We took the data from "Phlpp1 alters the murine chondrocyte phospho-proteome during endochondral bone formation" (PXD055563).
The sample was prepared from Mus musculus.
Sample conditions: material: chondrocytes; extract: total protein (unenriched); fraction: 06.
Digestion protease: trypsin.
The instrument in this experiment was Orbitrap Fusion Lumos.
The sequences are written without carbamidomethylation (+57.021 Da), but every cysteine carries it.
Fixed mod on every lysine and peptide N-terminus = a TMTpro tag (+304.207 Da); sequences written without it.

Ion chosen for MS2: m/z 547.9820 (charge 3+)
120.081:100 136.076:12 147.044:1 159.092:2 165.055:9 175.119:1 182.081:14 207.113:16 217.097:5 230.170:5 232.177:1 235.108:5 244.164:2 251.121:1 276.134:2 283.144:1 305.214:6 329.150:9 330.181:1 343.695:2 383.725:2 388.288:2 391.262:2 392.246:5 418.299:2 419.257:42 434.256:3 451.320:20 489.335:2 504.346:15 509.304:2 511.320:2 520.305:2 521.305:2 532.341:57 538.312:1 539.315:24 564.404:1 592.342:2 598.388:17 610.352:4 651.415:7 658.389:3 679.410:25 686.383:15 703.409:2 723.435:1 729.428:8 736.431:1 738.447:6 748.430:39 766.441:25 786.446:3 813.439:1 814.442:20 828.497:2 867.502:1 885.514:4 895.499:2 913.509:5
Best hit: SFFQVMFK - confident
Mods: only the fixed ones; Mass error: -0.2 ppm; Matched intensity: 41%; Cleavages seen: 7 of 7; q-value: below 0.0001; Species: Mus musculus; Measured neutral mass: 1640.924 Da
Annotation:
120.081 100 immonium F
136.076 12 none
147.044 1 none
159.092 2 none
165.055 9 none
175.119 1 none
182.081 14 none
207.113 16 none
217.097 5 none
230.170 5 none
232.177 1 none
235.108 5 none
244.164 2 none
251.121 1 none
276.134 2 none
283.144 1 none
305.214 6 tag ion
329.150 9 none
330.181 1 none
343.695 2 none
383.725 2 none
388.288 2 none
391.262 2 none
392.246 5 b1
418.299 2 none
419.257 42 none
434.256 3 none
451.320 20 y1
489.335 2 none
504.346 15 none
509.304 2 none
511.320 2 a2
520.305 2 none
521.305 2 b2-H2O
532.341 57 none
538.312 1 none
539.315 24 b2
564.404 1 none
592.342 2 none
598.388 17 y2
610.352 4 none
651.415 7 none
658.389 3 a3
679.410 25 none
686.383 15 b3
703.409 2 none
723.435 1 none
729.428 8 y3
736.431 1 none
738.447 6 none
748.430 39 none
766.441 25 none
786.446 3 a4
813.439 1 none
814.442 20 b4
828.497 2 y4
867.502 1 none
885.514 4 a5
895.499 2 b5-H2O
913.509 5 b5